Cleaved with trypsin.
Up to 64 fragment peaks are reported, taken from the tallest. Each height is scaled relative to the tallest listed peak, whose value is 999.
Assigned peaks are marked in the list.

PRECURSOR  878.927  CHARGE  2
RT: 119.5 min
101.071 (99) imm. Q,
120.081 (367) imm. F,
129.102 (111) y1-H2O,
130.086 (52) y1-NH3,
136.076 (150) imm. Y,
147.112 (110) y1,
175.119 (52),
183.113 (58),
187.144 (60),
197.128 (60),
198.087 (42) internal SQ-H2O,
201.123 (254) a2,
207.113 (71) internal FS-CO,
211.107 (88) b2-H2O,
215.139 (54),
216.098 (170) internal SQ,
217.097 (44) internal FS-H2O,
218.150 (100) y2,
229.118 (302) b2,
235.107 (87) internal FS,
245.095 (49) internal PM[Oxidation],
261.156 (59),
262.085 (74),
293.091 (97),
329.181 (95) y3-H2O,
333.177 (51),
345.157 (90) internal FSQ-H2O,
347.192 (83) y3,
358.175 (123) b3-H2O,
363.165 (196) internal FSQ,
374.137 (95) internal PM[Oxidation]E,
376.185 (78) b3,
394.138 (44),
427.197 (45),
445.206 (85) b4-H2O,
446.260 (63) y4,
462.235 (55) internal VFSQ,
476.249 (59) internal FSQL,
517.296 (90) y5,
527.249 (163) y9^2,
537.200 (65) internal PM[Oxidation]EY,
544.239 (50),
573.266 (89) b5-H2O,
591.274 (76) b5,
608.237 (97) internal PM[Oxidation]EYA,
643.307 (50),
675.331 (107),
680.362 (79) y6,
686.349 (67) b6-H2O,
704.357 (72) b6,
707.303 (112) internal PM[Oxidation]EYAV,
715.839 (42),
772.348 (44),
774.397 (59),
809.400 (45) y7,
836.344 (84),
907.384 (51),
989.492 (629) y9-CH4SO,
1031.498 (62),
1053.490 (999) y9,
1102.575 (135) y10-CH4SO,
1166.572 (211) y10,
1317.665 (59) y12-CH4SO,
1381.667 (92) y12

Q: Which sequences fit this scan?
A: EVFSQLPM[Oxidation]EYAVEAK - very high

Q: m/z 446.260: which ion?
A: m/z 446.260 represents y4, namely the last 4 residues (VEAK), charge 1+.

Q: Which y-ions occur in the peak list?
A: y1, y2, y3, y4, y5, y6, y7, y9, y10 and y12.

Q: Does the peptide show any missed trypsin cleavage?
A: None present.

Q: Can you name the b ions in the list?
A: b2, b3, b5 and b6.